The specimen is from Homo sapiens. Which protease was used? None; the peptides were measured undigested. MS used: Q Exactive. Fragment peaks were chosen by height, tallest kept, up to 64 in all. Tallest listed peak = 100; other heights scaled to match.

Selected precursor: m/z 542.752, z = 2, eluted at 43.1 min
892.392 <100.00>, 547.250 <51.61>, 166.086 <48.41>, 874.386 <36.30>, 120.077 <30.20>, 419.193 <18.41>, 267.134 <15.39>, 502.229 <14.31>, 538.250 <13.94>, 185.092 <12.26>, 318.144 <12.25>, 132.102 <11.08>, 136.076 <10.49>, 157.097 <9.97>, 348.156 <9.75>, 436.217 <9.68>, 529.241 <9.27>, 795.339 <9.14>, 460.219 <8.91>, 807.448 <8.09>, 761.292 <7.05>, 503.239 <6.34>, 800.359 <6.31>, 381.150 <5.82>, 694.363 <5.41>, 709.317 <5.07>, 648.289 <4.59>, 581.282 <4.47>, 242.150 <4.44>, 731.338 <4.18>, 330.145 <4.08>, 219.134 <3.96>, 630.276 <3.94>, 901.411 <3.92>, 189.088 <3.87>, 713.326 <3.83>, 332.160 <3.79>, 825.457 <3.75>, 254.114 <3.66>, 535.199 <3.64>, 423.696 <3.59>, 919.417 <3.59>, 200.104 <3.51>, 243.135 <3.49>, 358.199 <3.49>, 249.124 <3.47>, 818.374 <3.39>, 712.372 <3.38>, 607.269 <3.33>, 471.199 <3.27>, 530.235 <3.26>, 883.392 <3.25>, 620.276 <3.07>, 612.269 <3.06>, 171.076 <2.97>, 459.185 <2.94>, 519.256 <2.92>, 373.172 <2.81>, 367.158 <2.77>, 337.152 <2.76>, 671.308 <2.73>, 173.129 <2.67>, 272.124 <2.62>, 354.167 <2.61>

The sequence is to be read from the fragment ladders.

The uncharged mass of the precursor at m/z 542.752 (2+) is 1083.489 Da.

y series, read from the C-terminus, starting from water plus a proton (19.018):
y1 166.086: +147.068 = F
y2 267.134: +101.048 = T
y3 354.167: +87.033 = S
y5 538.250: +184.083 = a gap that may be P + S (this step gives no order)
From the end of the y ladder to the whole peptide (MH+): 546.25 = unidentified residues

Beginning at a proton (1.007), read the b ions from the N-terminus:
b2 185.092: +184.085 = a gap that may be P + S (this step gives no order)
b3 348.156: +163.064 = Y
b4 419.193: +71.037 = A
b5 547.250: +128.057 = Q
b7 731.338: +184.088 = a gap that may be P + S (this step gives no order)
b8 818.374: +87.036 = S
b9 919.417: +101.043 = T
The whole peptide (MH+ - H2O) lies 147.07 above the last b ion, matching F

These steps get as far as <184.085>YAQ<184.088>STF, leaving the gaps open.

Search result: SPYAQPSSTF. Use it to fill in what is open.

SP weighs 184.085, for the gap of 184.085.
PS weighs 184.085, for the gap of 184.088.
The whole peptide comes to 1083.487 Da, against 1083.489 measured.

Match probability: 0.99
Ion assignments: 136.076 -> Y immonium, 157.097 -> a2, 166.086 -> y1, 171.076 -> int(ST-H2O), 185.092 -> b2, 189.088 -> int(ST), 200.104 -> int(AQ), 249.124 -> y2-H2O, 254.114 -> int(PSS-H2O), 267.134 -> y2, 272.124 -> int(PSS), 330.145 -> b3-H2O, 332.160 -> int(PYA), 348.156 -> b3, 354.167 -> y3, 373.172 -> int(PSST), 419.193 -> b4, 460.219 -> int(PYAQ), 519.256 -> a5, 529.241 -> b5-H2O, 538.250 -> y5, 547.250 -> b5, 713.326 -> b7-H2O, 731.338 -> b7, 800.359 -> b8-H2O, 818.374 -> b8, 883.392 -> y8-NH3, 901.411 -> b9-H2O, 919.417 -> b9